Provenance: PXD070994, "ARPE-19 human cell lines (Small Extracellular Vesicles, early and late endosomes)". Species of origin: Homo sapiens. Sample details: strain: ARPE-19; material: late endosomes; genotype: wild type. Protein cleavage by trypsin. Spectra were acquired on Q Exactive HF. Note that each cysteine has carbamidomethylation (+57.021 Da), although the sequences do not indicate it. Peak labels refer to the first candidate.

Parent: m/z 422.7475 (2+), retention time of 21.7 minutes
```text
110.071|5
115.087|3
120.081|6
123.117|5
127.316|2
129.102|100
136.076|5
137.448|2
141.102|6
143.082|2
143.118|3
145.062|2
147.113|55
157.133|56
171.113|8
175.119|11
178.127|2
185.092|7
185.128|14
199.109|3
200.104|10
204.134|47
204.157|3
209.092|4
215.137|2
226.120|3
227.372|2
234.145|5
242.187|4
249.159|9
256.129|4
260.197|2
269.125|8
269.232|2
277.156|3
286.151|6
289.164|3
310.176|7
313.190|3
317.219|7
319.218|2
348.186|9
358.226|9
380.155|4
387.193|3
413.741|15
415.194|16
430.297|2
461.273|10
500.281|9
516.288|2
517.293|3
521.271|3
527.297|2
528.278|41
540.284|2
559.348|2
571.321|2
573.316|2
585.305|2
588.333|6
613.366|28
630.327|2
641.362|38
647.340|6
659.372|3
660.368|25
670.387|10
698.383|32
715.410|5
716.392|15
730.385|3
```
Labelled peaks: 147.11 -> y1+ +K; 204.13 -> y2+ +G; 317.22 -> y3+ +L; 430.30 -> y4+ +L; 559.35 -> y5+ +E; 358.23 -> y6++ +R; 286.15 -> b2+ +ER; 415.19 -> b3+ +E; 528.28 -> b4+ +L; 641.36 -> b5+ +L; 698.38 -> b6+ +G; 129.10 -> y1-H2O+; 269.13 -> b2-NH3+; 256.13 -> b4-NH3++; 500.28 -> a4+; 613.37 -> a5+; 670.39 -> a6+; 413.74 -> p-H2O++
Candidate: ERELLGK, probability 99%
Modified residues: none; Error: -1.1 ppm; Matched intensity: 58%; Backbone bonds with an ion: 6 of 6; Protein's organism: Homo sapiens